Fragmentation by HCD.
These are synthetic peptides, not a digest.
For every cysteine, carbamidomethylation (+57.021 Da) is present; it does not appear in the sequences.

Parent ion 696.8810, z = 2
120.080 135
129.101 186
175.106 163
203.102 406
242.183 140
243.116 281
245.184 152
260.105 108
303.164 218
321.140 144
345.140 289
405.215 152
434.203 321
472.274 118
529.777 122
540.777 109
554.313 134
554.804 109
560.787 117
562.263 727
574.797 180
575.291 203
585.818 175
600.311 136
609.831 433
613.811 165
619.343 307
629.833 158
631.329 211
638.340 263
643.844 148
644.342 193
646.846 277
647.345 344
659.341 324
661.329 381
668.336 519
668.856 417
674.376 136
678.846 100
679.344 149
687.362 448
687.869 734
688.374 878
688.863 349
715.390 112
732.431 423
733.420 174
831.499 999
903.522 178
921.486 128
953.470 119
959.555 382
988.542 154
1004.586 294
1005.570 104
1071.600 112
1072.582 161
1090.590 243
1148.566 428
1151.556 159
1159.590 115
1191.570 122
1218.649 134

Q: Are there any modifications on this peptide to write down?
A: Negative.

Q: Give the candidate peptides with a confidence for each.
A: IKTEFLVQMQGV
Posterior probability: 99%
Other possibilities: none

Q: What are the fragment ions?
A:
| m/z | ion |
|---|---|
| 175.106 | y2 +GV |
| 303.164 | y3 +Q |
| 434.203 | y4 +M |
| 562.263 | y5 +Q |
| 661.329 | y6 +V |
| 921.486 | y8 +FL |
| 1151.556 | y10 +TE |
| 242.183 | b2 +IK |
| 472.274 | b4 +TE |
| 619.343 | b5 +F |
| 732.431 | b6 +L |
| 831.499 | b7 +V |
| 959.555 | b8 +Q |
| 1090.590 | b9 +M |
| 1218.649 | b10 +Q |
| 609.831 | b10^2 |
| 638.340 | b11^2 +G |
| 631.329 | y11-18^2 |
| 715.390 | b6-17 |
| 1072.582 | b9-18 |
| 629.833 | b11-17^2 |
| 687.869 | precursor-18^2 |
| 688.374 | precursor-17^2 |
| 260.105 | internal QM |
| 120.080 | Imm-F |

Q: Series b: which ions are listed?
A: b2, b4, b5, b6, b7, b8, b9, b10 and b11.

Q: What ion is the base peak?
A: The ion at m/z 831.499 is b7, corresponding to the first 7 residues (IKTEFLV), charge 1+.

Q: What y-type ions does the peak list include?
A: y2, y3, y4, y5, y6, y8 and y10.